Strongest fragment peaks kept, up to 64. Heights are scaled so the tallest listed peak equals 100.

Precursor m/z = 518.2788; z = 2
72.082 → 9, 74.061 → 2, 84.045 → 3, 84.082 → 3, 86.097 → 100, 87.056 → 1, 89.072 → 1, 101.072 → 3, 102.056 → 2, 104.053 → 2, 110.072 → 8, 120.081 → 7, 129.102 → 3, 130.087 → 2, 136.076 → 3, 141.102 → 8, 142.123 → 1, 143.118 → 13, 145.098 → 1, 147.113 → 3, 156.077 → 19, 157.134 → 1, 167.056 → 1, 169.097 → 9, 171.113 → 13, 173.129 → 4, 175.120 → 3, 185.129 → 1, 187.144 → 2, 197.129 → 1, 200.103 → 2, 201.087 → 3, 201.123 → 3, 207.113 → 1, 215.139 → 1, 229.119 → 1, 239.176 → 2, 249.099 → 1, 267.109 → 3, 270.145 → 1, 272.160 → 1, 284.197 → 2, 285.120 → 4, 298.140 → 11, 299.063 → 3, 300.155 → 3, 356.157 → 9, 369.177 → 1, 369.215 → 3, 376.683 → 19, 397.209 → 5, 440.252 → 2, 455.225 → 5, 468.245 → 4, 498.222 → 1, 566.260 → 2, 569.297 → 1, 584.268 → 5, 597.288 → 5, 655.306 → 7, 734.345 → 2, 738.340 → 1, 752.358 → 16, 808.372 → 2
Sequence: GLIPAEVAEH 99%
Chemical formula: C46H74N12O15
Monoisotopic mass: 1034.5397 Da
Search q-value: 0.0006
Annotated peaks:
| m/z | ion |
|---|---|
| 156.077 | y1 |
| 285.120 | y2 |
| 356.157 | y3 |
| 455.225 | y4 |
| 584.268 | y5 |
| 655.306 | y6 |
| 752.358 | y7 |
| 376.683 | y7^2 |
| 171.113 | b2 |
| 284.197 | b3 |
| 267.109 | y2-18 |
| 566.260 | y5-18 |
| 734.345 | y7-18 |
| 143.118 | a2 |
| 141.102 | PA-28 internal |
| 169.097 | PA internal |
| 201.087 | AE internal |
| 201.123 | EV-28 internal |
| 229.119 | EV internal |
| 298.140 | PAE internal |
| 300.155 | AEV internal |
| 397.209 | PAEV internal |
| 468.245 | PAEVA internal |
| 597.288 | PAEVAE internal |
| 72.082 | immonium V |
| 84.045 | immonium E-18 |
| 86.097 | immonium L/I |
| 102.056 | immonium E |
| 110.072 | immonium H |

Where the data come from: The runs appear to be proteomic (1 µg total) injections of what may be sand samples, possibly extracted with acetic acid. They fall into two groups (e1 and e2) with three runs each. Cleaved with trypsin. Dissociation method: HCD.